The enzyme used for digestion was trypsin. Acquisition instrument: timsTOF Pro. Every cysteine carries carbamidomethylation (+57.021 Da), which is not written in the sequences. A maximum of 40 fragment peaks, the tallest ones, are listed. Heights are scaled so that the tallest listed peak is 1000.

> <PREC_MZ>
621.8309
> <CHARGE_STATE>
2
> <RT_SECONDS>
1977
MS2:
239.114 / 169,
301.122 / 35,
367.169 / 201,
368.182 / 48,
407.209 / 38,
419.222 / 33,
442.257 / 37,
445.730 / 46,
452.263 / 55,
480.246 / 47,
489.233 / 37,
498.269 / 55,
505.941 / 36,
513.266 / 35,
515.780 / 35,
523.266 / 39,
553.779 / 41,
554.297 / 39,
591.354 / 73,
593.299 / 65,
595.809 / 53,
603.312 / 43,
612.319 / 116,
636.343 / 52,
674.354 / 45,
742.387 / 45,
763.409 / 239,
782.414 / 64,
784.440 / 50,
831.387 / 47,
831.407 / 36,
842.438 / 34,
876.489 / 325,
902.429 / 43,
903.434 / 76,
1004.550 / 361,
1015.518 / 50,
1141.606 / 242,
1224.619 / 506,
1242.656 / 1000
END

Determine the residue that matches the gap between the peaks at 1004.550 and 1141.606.
gap=137.056; residue=histidine (H); residue mass=137.059

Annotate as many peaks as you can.
y5 591.35
y7 763.41
y8 876.49
y9 1004.55
y10 1141.61
b2 239.11
b3 367.17
prec 1242.66

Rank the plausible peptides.
#1 THQLGDFIGVR (prob. 99%)